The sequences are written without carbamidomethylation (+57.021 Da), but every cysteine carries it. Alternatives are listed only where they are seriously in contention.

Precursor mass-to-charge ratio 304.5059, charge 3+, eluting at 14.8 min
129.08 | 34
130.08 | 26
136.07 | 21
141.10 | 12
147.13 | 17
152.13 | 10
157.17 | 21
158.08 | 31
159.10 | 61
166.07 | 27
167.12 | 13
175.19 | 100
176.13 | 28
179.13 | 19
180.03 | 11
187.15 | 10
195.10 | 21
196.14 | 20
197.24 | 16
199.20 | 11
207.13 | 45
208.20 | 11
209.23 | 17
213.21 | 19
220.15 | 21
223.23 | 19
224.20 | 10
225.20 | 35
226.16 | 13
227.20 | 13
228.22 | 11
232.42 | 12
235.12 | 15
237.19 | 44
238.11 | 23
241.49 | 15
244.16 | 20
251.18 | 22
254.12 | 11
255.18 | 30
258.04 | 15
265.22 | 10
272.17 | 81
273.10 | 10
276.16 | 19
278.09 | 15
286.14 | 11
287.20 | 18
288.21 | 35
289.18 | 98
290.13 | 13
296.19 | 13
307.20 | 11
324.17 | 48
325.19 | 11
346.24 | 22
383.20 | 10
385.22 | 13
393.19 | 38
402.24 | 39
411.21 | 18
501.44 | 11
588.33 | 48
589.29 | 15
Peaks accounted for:
175.19	y1 +R
289.18	y2 +N
402.24	y3 +I
251.18	y4^2+ +V
588.33	y5 +S
187.15	b2 +SV
324.17	b3 +H
411.21	b4 +S
385.22	y3-17
159.10	a2
296.19	a3
589.29	y5 13C
Likeliest peptide: SVHSVINR
How sure: near certain, 99%
Other candidates: -
Monoisotopic mass: 910.4985 Da
Precursor error: -2.8 ppm
Protein: Polypeptide N-acetylgalactosaminyltransferase 5 (GALNT5, Q7Z7M9)
Observed mass: 910.496 Da
Residues the ladder does not order: S1-V2

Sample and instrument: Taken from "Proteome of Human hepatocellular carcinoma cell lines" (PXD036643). Species: Homo sapiens. Recorded for this sample: run type: fraction series; strain: HCCLM3; material: cultured cells; health: hepatocellular carcinoma; medium: DMEM with 10% fetal bovine serum; extract: whole-cell lysate tryptic peptides, high-pH reversed-phase fractionated; fraction: 3. Proteins were digested with trypsin. Setup: Q Exactive HF, HCD. Expect fragment mass errors of up to 0.5 m/z.